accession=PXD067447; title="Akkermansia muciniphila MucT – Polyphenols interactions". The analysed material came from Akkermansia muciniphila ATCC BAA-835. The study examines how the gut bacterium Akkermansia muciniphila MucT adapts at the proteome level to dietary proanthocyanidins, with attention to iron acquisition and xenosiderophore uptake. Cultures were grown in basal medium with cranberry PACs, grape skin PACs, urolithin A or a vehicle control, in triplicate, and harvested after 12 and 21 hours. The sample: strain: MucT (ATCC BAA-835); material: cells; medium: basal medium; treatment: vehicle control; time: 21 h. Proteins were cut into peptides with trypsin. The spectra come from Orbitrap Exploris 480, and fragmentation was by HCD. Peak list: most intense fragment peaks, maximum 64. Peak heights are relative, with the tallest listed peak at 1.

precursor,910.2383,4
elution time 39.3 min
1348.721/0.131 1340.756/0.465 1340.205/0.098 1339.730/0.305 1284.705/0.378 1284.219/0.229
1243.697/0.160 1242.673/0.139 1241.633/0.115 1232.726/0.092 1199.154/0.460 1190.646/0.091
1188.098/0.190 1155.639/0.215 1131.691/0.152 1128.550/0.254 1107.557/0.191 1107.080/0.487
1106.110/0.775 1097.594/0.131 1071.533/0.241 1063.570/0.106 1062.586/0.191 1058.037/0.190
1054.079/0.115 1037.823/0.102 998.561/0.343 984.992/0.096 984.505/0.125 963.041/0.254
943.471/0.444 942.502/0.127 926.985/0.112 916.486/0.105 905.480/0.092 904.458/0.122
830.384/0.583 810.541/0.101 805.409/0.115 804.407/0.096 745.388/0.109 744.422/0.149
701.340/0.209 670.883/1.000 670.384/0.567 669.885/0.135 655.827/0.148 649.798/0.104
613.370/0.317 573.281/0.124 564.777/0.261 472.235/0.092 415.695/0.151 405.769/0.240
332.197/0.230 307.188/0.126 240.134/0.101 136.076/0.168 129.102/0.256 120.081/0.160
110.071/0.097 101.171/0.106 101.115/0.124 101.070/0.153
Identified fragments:
y10 1131.691
y11 1232.726
y17(2+) 963.041
y18(2+) 998.561
y19(2+) 1062.586
y20(2+) 1106.110
y21(2+) 1155.639
y22(2+) 1199.154
y24(2+) 1284.219
b5 573.281
b6 701.340
b7 830.384
b7(2+) 415.695
b8 943.471
b8(2+) 472.235
b9 1071.533
b10 1128.550
b10(2+) 564.777
b11 1241.633
y1-H2O 129.102
y19-NH3(2+) 1054.079
y20-NH3(2+) 1097.594
y22-NH3(2+) 1190.646
y25-NH3(2+) 1339.730
b12-H2O(2+) 655.827
imm. Q 101.070
imm. Y 136.076
Assignment: MRDVAQEIQGLSVSQATDILSYTPKKGAYLLNK [highly likely, 90%]
Modified residues: none
Theoretical neutral mass: 3636.9185 Da
Intensity explained: 47%
Organism: Akkermansia muciniphila
Neutral mass: 3636.924 Da
Residues whose order the peaks leave open: M1-A5, T17-Y22, P24-K33